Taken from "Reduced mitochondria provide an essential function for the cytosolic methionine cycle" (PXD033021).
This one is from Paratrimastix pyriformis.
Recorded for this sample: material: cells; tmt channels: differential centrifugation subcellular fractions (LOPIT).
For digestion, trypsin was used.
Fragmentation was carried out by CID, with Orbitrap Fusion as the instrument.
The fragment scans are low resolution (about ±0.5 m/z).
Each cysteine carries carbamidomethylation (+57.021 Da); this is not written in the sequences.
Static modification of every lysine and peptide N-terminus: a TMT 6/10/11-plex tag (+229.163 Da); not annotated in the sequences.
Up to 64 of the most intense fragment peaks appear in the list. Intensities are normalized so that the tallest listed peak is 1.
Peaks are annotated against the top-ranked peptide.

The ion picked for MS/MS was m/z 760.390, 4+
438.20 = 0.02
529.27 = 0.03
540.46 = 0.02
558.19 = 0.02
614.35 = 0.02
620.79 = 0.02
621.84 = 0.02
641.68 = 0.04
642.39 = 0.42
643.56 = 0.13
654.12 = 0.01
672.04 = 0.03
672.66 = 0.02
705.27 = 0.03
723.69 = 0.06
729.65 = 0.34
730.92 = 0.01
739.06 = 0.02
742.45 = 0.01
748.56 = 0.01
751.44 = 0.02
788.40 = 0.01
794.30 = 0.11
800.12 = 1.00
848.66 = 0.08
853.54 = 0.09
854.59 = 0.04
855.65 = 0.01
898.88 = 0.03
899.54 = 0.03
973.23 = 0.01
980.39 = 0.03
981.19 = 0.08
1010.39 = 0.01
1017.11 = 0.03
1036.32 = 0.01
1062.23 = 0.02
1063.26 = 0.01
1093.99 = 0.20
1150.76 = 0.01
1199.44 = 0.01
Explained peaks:
- 800.12: y11++
- 848.66: y12++ +P
- 898.88: y13++ +T
- 980.39: y14++ +Y
- 1093.99: y16++ +PE
- 729.65: y16+++
- 529.27: b3 +APM
- 642.39: b4 +I
- 853.54: b6 +PN
- 540.46: b8++ +PE
- 643.56: b4 isotope
- 854.59: b6 isotope
Plausible peptides:
* APMIPNPEYTPDDKLYLQDGM[+15.9949]R (90%)
Modifications: oxidation on M21
Intensity explained: 77%
Cleavages seen: 7 of 21
Protein: Calnexin 1 (PAPYR_8154, A0ABQ8UFE8)
Position in protein: 330-351
Protein's organism: Paratrimastix pyriformis